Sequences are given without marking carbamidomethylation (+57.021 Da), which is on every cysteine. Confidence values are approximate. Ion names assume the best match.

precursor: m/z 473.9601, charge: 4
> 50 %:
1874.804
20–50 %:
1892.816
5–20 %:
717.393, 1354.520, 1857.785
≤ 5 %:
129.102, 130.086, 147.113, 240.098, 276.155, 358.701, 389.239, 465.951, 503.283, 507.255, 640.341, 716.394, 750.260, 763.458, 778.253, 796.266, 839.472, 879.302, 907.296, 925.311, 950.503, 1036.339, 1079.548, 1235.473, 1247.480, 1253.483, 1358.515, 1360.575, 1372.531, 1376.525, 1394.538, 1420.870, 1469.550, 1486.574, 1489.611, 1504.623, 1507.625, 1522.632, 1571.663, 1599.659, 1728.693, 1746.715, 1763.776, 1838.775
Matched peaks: {"y1": 147.113, "y2": 276.155, "y3": 389.239, "y4": 503.283, "y5": 640.341, "y7": 839.472, "y12": 1522.632, "y14": 1763.776, "b6": 796.266, "b7": 925.311, "b10": 1253.483, "b14": 1746.715, "y1-H2O": 129.102, "y1-NH3": 130.086, "y8-H2O": 950.503, "y9-H2O": 1079.548, "y12-H2O": 1504.623, "b2-H2O": 240.098, "b6-H2O": 778.253, "b7-H2O": 907.296, "b8-H2O": 1036.339, "b10-H2O": 1235.473, "b11-H2O": 1372.531, "b12-H2O": 1486.574, "b13-H2O": 1599.659, "b14-H2O": 1728.693, "precursor": 1892.816}
Proposed peptide: EQLEEEEEAKHNLEK with a calcium ion in place of two protons (+37.947 Da) (unlocalised)
Conf.: fairly confident
Neutral mass: 1891.811 Da

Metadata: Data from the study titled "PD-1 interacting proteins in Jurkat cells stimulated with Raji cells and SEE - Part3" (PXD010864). The sample was sourced from Homo sapiens. Recorded for this sample: strain: Jurkat T cells with Raji B cells; material: cell lysate; extract: Strep-Tactin affinity purification of PD-1 complexes. The digestion used trypsin. For these measurements the instrument was Orbitrap Fusion Lumos. Fragment m/z values are singly charged equivalents where a charge could be assigned, and as recorded otherwise.